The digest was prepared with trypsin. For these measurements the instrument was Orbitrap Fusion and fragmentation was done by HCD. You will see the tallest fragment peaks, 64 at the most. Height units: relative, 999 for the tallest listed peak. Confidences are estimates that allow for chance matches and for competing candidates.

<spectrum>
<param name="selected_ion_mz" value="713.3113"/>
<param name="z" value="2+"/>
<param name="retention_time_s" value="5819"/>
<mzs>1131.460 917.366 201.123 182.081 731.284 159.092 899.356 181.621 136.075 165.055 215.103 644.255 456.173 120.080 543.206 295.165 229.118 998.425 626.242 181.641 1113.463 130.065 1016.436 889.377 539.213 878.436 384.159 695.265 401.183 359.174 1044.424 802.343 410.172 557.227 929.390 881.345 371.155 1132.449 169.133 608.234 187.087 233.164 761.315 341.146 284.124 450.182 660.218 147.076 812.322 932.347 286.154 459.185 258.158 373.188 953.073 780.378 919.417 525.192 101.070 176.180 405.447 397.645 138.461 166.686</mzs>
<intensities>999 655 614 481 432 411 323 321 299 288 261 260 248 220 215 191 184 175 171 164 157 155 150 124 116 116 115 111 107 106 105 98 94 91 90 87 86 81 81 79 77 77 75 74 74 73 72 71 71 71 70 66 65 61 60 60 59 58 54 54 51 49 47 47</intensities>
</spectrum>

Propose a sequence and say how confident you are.
SPGEGDTSWVDIY
Conf.: 98%

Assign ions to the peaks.
b11 1131.460
b9 917.366
internal-DI-CO 201.123
y1 182.081
b8 731.284
Imm-W 159.092
b9-H2O 899.356
Imm-Y 136.075
internal-VD 215.103
b7 644.255
internal-PGEGD 456.173
b6 543.206
y2 295.165
internal-DI 229.118
b10-H2O 998.425
b7-H2O 626.242
b11-H2O 1113.463
b10 1016.436
internal-WVD 401.183
b5-H2O 410.172
b4 371.155
internal-PGEG 341.146
internal-PGE 284.124
internal-WV 286.154
internal-WV-CO 258.158
internal-SWV 373.188
b6-H2O 525.192

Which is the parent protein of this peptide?
Chloroplastic ATP-dependent Clp protease proteolytic subunit 1 (clpP1, P56772), residues 12 to 24 (shared; other genes: 1).

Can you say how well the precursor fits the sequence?
Since the calculated m/z is 713.3121, the error works out to -1.1 ppm.

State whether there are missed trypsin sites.
Count: 0.